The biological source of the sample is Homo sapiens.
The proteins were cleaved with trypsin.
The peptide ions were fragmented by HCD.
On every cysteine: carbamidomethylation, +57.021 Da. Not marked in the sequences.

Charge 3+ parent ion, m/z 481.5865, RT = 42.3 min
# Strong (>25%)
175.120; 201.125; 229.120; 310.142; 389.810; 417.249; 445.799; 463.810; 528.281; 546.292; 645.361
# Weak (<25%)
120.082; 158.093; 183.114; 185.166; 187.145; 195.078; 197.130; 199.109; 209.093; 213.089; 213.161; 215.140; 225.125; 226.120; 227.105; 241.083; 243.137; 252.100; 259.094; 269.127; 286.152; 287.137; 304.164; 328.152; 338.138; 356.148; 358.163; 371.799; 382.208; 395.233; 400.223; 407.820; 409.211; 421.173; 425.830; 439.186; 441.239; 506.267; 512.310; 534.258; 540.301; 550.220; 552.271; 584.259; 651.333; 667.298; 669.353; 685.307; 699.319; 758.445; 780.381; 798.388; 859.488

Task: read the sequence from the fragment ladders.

A precursor at m/z 481.5865 with charge 3+ means a neutral mass of 1441.738 Da.

y ladder, starting at 19.018 for water plus a proton, read from the C-terminus:
y1 175.120: +156.102 = R
y2 304.164: +129.044 = a mass that would fit E
y3 417.249: +113.085 = L/I
y4 546.292: +129.043 = E
y5 645.361: +99.069 = V
y6 758.445: +113.084 = L/I
y7 859.488: +101.043 = T
Between the last y ion and the whole peptide (MH+): 583.26 = a gap that this step does not resolve

From the N-terminus, the b series, with one proton (1.007) as its origin:
b2 229.120: +228.113 = perhaps D + L/I, or E + V, or M + P (order unknown)
b3 358.163: +129.043 = E
b5 584.259: +226.096 = perhaps E + P (order unknown)
b6 685.307: +101.048 = T
b7 798.388: +113.081 = L/I

So far the sequence reads {228.113}E{226.096}TLVEL{129.044}R, with masses in place of the unread parts. Read L as L or I.

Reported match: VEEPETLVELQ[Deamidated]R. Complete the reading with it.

The gap of 228.113 is VE, calculated 228.111.
The gap of 226.096 is PE, calculated 226.095.
The gap of 129.044 is Q[Deamidated], calculated 129.043.
The peptide's calculated mass is 1441.730 Da.

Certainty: secure
Peak identities:
ion	m/z
y1-NH3	158.093
y1	175.120
internal LV-CO	185.166
internal TL-CO	187.145
internal TL-H2O	197.130
internal EP-CO	199.109
a2	201.125
internal EP-H2O	209.093
internal LV	213.161
internal TL	215.140
internal EL-H2O	225.125
internal EP	227.105
b2	229.120
internal EE-H2O	241.083
internal EL	243.137
internal EE	259.094
y2-H2O	286.152
y2-NH3	287.137
y2	304.164
internal PET-H2O	310.142
internal PET	328.152
internal EEP-H2O	338.138
internal EEP	356.148
b3	358.163
y3-NH3	400.223
y3	417.249
internal PETL	441.239
y4-H2O	528.281
y4	546.292
b5	584.259
y5	645.361
b6-H2O	667.298
internal PETLVE	669.353
b6	685.307
y6	758.445
b7-H2O	780.381
b7	798.388
y7	859.488